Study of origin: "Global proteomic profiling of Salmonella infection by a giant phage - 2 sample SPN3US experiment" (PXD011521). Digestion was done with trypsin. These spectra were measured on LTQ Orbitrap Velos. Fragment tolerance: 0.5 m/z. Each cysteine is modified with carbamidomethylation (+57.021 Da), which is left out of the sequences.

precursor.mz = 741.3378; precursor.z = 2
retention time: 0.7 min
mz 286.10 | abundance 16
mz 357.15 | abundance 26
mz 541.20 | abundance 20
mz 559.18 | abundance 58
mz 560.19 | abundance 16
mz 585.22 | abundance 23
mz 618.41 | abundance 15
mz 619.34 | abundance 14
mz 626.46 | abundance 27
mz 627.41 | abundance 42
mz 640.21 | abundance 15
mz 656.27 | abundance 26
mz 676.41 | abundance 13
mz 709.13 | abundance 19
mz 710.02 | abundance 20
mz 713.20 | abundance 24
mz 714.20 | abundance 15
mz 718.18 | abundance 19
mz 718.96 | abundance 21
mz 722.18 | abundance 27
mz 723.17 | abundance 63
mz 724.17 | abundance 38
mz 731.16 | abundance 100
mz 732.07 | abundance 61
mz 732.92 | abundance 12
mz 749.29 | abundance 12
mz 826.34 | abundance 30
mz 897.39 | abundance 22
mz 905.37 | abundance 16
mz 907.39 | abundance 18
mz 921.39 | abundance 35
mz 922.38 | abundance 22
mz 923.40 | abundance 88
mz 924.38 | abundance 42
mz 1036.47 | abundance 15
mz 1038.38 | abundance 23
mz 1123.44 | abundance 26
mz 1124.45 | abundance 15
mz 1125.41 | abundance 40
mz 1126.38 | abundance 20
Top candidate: no reliable match
Observed mass: 1480.661 Da